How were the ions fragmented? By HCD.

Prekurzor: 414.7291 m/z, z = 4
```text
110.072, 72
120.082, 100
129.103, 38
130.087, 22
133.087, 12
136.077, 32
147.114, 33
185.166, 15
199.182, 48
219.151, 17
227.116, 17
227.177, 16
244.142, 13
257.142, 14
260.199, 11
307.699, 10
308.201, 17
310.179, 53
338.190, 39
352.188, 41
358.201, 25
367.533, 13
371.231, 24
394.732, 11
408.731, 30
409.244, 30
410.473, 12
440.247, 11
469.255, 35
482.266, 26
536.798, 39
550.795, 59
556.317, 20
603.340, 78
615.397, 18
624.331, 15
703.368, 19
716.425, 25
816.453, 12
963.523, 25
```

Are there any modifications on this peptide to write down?
No modification to report.

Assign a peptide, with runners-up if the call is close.
SRPQPHIFHFVYK
Match confidence: high, 99%

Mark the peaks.
110.072	imm H
120.082	imm F
129.103	y1-H2O
130.087	y1-NH3
136.077	imm Y
147.114	y1
227.116	b2-NH3
244.142	b2
310.179	y2
352.188	b6^2
367.533	b9^3
408.731	b7^2
409.244	y3
410.473	p-NH3^4
469.255	b4
482.266	b8^2
550.795	b9^2
556.317	y4
624.331	b10^2
703.368	b6
816.453	b7
963.523	b8

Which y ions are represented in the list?
y1, y2, y3 and y4.